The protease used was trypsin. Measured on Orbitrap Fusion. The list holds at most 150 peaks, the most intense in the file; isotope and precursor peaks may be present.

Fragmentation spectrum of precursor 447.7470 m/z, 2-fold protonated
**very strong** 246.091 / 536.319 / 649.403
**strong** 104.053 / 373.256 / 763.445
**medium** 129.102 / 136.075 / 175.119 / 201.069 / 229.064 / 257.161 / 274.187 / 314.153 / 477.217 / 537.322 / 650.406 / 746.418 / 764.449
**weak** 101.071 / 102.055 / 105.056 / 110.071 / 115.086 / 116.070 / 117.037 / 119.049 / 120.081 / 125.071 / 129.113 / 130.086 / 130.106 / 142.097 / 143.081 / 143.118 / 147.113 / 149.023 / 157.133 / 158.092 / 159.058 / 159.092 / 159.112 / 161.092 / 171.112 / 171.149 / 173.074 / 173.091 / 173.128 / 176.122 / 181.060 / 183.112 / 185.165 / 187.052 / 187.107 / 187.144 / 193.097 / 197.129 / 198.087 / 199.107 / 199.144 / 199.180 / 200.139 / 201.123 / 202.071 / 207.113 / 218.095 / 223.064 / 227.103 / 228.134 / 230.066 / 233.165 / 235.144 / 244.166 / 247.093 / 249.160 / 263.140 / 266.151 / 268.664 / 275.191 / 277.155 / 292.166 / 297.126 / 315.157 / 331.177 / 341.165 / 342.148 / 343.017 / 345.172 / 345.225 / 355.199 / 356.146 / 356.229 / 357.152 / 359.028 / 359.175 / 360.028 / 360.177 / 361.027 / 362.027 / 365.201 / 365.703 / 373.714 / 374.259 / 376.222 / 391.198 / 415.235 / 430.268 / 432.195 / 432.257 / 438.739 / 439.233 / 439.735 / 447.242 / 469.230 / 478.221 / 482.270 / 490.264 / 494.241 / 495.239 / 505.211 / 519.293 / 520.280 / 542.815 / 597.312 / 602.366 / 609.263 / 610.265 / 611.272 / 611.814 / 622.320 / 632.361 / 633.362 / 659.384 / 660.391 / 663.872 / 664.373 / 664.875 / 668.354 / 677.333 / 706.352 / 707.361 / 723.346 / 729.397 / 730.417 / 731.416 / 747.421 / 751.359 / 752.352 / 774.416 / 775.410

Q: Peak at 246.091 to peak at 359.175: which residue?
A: Gap 113.084: leucine or isoleucine (L/I), residue mass 113.084.

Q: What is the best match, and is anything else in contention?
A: MNIYVVR (confidence 99%)

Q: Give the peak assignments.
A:
m/z 536.319: y4
m/z 246.091: b2
m/z 649.403: y5
m/z 104.053: immonium M
m/z 373.256: y3
m/z 763.445: y6
m/z 175.119: y1
m/z 537.322: y4 isotope
m/z 650.406: y5 isotope
m/z 764.449: y6 isotope
m/z 229.064: b2-NH3
m/z 274.187: y2
m/z 136.075: immonium Y
m/z 746.418: y6-NH3
m/z 257.161: y2-NH3
m/z 200.139: int. NI-CO
m/z 359.175: b3
m/z 374.259: y3 isotope
m/z 247.093: b2 isotope
m/z 218.095: a2
m/z 277.155: int. IY
m/z 747.421: y6-NH3 isotope
m/z 228.134: int. NI
m/z 249.160: int. IY-CO
m/z 342.148: b3-NH3
m/z 439.233: precursor-NH3++
m/z 519.293: y4-NH3
m/z 391.198: int. NIY
m/z 171.149: int. VV-CO
m/z 356.229: y3-NH3
m/z 263.140: int. YV
m/z 199.144: int. VV
m/z 158.092: y1-NH3
m/z 376.222: int. IYV
m/z 235.144: int. YV-CO
m/z 505.211: b4-NH3
m/z 105.056: immonium M isotope
m/z 275.191: y2 isotope
m/z 360.177: b3 isotope
m/z 331.177: a3
m/z 341.165: b3-H2O
m/z 490.264: int. NIYV
m/z 176.122: y1 isotope
m/z 439.735: precursor-NH3++ isotope
m/z 129.113: immonium R
m/z 230.066: b2-NH3 isotope
m/z 373.714: y6-NH3++
m/z 438.739: precursor-H2O++
m/z 268.664: y4++

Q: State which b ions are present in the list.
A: b2 and b3.

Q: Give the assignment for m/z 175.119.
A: That's y1 at m/z 175.119, in other words the last residue (R), charge 1+.

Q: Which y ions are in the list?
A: y1, y2, y3, y4, y5 and y6.

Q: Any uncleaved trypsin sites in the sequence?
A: There are none.